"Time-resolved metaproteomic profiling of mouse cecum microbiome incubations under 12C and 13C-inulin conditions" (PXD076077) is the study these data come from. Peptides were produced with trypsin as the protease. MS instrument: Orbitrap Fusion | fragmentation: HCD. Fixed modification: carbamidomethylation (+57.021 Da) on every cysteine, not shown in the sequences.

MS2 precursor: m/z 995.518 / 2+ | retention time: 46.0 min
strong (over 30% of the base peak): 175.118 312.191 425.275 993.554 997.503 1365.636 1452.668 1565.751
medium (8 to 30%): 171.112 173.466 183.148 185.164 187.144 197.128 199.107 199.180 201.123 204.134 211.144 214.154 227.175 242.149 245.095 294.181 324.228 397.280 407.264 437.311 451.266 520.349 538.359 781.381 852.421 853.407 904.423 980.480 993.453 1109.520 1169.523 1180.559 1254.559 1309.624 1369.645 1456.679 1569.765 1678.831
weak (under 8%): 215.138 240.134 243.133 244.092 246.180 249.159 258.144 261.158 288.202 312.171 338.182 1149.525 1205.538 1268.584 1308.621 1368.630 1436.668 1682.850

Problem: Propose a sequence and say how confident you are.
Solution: TPLIISGQAEQANSEYIR
Conf.: very strong, 99%
Alternatives: none

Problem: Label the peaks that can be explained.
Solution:
mz,ion
312.191,b3
1452.668,y13
425.275,b4
1565.751,y14
1365.636,y12
175.118,y1
1180.559,y10
324.228,internal PLI
397.280,a4
211.144,internal PL
1109.520,y9
199.107,b2
294.181,b3-H2O
980.480,y8
538.359,b5
171.112,a2
183.148,internal PL-CO
1678.831,y15
407.264,b4-H2O
199.180,internal LI-CO
227.175,internal LI
781.381,y6
451.266,y3
852.421,y7
201.123,internal IS
1309.624,y11 13C
437.311,internal PLII
520.349,b5-H2O
1308.621,y11
288.202,y2
258.144,internal ISG
240.134,internal ISG-H2O

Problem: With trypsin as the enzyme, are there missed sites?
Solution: Zero missed sites.

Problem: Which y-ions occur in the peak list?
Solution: y1, y2, y3, y6, y7, y8, y9, y10, y11, y12, y13, y14 and y15.